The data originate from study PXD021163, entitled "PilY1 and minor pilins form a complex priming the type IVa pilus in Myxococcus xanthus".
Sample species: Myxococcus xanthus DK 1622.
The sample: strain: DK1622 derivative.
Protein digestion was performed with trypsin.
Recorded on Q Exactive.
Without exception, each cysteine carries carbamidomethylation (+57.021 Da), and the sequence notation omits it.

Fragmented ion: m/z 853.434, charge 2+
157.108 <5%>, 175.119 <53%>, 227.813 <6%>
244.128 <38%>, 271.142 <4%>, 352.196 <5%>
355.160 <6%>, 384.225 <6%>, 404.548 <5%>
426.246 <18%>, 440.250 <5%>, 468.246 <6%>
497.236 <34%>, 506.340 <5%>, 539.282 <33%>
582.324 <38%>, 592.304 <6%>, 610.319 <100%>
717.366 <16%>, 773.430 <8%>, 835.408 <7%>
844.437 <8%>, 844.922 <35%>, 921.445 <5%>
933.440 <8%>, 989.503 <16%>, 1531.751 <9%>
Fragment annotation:
mz,ion
175.119,y1
773.430,y6
989.503,y8
717.366,b6
933.440,b8
1531.751,b13
157.108,y1-H2O
844.437,precursor-H2O(2+)
844.922,precursor-NH3(2+)
Best match: RQLFGDTDEQVNKR
Certainty: 60%
Competing matches: n/a
Measured neutral mass: 1704.853 Da